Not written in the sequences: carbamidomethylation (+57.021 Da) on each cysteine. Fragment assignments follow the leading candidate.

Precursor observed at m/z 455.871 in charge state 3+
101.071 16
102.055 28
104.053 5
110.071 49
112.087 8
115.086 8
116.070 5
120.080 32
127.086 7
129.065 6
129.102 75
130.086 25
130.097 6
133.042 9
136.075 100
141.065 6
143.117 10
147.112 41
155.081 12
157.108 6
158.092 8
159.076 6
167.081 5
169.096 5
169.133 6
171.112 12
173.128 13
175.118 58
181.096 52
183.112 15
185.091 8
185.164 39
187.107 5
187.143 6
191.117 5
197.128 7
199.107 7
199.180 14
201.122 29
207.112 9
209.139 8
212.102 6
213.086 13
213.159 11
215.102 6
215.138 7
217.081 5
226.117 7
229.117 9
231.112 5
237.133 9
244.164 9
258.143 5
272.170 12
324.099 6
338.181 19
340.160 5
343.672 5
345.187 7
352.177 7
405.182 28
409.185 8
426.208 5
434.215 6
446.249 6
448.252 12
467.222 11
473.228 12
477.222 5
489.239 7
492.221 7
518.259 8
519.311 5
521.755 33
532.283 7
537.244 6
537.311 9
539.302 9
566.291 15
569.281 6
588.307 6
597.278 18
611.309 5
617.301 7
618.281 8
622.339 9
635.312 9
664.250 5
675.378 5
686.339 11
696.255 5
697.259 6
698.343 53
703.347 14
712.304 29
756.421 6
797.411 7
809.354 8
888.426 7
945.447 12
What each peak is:
imm(Y): 136.075
y1: 175.118
imm(H): 110.071
y9²⁺: 521.755
imm(E): 102.055
y2: 338.181
imm(Q): 101.071
y4: 566.291
y5: 703.347
y8²⁺: 473.228
y8: 945.447
y3: 467.222
imm(C(cam)): 133.042
imm(R-NH3): 112.087
y1-NH3: 158.092
y5²⁺: 352.177
y7: 888.426
y1-H2O: 157.108
int PGG: 212.102
b2: 324.099
int PGGQ: 340.160
Candidates, best first: {"YCPGGQHVEYR": "99%"}
Modified residues: only the fixed ones | Chemical formula: C59H84N18O18S | Calculated monoisotopic mass: 1364.5932 Da | Cleavages seen: 8 of 10 | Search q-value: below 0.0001 | Protein: VRK serine/threonine kinase 3 (vrk3, A0A671YKY3) | Position in protein: 419-429 | Neutral mass: 1364.591 Da

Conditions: The sample was obtained from Sparus aurata. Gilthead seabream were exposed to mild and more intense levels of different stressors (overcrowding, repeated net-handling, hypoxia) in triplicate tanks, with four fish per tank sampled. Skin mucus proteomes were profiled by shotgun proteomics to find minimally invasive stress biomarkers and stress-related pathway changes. Recorded for this sample: material: skin mucus; treatment: hypoxia. Proteolysis was carried out with trypsin. Measured on Q Exactive.